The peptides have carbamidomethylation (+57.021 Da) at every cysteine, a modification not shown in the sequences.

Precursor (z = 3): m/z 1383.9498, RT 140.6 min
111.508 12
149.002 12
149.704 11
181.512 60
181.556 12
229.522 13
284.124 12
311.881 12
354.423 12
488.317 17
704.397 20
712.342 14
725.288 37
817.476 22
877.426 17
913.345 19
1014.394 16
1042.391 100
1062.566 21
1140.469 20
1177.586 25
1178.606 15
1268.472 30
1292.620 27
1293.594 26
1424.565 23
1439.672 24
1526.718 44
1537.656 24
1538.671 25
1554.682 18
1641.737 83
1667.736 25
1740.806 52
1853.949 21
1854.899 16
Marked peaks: y4 = 488.32; y6 +SE = 704.40; y7 +L = 817.48; y9 +MN = 1062.57; y10 +D = 1177.59; y11 +D = 1292.62; y12 +F = 1439.67; y13 +S = 1526.72; y14 +D = 1641.74; y15 +V = 1740.81; b7 = 725.29; b9 +GM = 913.35; b10 +E = 1042.39; b12 +PE = 1268.47; b14 +GV = 1424.57; b15 +I = 1537.66; b21-NH3++ = 1140.47; a10 = 1014.39; internal PEG = 284.12; b15 iso1 = 1538.67
Assignment: SRDN[Ammonia-loss]GPDGMEPEGVIESNWNEIVDSFDDMNLSESLLR, probability 35%; other, probability 65%

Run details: Source organism: Homo sapiens. The study asks which post-translational modifications leucyl-tRNA synthetase (LARS) acquires when cells are stimulated with amino acids, linked to its lysosomal, mTORC1-activating role. FLAG-tagged LARS expressed in HEK293T cells was affinity-purified after 24 h amino acid starvation or after 1 h amino acid restimulation, and the LARS gel band was analysed for phosphorylation. The sample: strain: HEK293T; material: cells; genotype: overexpression of FLAG-tagged LARS; extract: anti-FLAG affinity purification, in-gel digest of LARS band. The protease used was trypsin. The instrument in this experiment was Orbitrap Eclipse.